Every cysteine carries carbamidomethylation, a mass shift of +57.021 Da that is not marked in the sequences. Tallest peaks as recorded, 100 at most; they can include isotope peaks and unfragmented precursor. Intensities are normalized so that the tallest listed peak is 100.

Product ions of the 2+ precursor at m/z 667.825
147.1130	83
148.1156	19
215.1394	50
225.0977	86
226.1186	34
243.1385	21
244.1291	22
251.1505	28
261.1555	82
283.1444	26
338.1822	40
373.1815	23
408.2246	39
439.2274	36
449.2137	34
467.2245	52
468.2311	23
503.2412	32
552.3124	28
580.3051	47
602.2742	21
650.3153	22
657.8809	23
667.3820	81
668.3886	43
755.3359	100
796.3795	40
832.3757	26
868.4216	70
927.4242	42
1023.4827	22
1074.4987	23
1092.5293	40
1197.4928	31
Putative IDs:
1) IESHLSEMFNK 0.99
Mods: none; Intensity explained: 76%; Bonds covered: 8 of 10; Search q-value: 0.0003; Neutral mass: 1333.635 Da; Order not shown by the fragments: I1-E2, S6-E7
Annotation:
ion	m/z
y1+	147.1130
y1+ isotope	148.1156
a2+	215.1394
internal SH	225.0977
b2+	243.1385
y2-NH3+	244.1291
internal HL	251.1505
y2+	261.1555
internal SHL	338.1822
y3+	408.2246
a4+	439.2274
b4-H2O+	449.2137
b4+	467.2245
b4+ isotope	468.2311
y8++	503.2412
a5+	552.3124
b5+	580.3051
y10-H2O++	602.2742
y6+	755.3359
b7+	796.3795
y7+	868.4216
b8+	927.4242
b9+	1074.4987
y9+	1092.5293

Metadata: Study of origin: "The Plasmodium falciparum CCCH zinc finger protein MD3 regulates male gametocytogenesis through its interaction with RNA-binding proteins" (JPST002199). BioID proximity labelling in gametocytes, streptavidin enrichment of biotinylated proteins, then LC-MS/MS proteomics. The sample: organism: Plasmodium falciparum. Digestion enzyme: trypsin. The experiment used HCD for fragmentation.